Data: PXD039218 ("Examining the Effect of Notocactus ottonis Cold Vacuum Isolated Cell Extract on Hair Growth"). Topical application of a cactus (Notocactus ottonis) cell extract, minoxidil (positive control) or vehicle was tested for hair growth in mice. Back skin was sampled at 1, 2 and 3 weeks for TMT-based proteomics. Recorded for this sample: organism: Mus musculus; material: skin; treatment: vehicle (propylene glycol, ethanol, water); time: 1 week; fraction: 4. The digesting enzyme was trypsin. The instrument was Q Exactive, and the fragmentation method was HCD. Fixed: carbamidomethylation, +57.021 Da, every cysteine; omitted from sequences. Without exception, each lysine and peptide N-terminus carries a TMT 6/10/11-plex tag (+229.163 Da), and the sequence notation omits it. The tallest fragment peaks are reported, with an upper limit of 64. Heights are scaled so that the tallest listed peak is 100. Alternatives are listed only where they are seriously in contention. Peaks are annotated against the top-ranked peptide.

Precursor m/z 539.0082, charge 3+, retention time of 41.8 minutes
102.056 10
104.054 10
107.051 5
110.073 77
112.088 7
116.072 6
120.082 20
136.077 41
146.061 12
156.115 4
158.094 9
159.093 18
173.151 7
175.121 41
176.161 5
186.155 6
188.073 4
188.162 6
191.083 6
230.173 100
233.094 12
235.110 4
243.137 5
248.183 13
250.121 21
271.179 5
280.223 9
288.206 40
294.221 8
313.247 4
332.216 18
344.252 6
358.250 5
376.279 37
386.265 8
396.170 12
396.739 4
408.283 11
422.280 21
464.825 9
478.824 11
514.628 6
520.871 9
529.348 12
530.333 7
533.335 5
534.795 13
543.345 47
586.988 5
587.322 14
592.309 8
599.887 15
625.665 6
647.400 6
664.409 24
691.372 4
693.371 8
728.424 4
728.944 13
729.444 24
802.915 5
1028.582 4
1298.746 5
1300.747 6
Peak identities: 175.12 is y1 +R | 288.21 is y2 +L | 530.33 is y4 +IE | 1028.58 is y8 | 294.22 is b1 2+ +K | 358.25 is b2 2+ +Q | 422.28 is b3 2+ +Q | 478.82 is b4 2+ +L | 543.35 is b5 2+ +E | 599.89 is b6 2+ +I | 664.41 is b7 2+ +E | 158.09 is y1-NH3 | 271.18 is y2-NH3 | 533.34 is precursor-NH3 3+ | 102.06 is immonium E | 112.09 is immonium R-NH3 | 230.17 is whole tag
Candidate: KQQLEIELR, probability 0.99
Modifications: only the fixed ones | Elemental formula: C66[13C]8H129N17[15N]2O20 | Calculated mass: 1613.9870 Da | Intensity explained: 39% | Source protein: Desmoplakin (Dsp, E9Q557)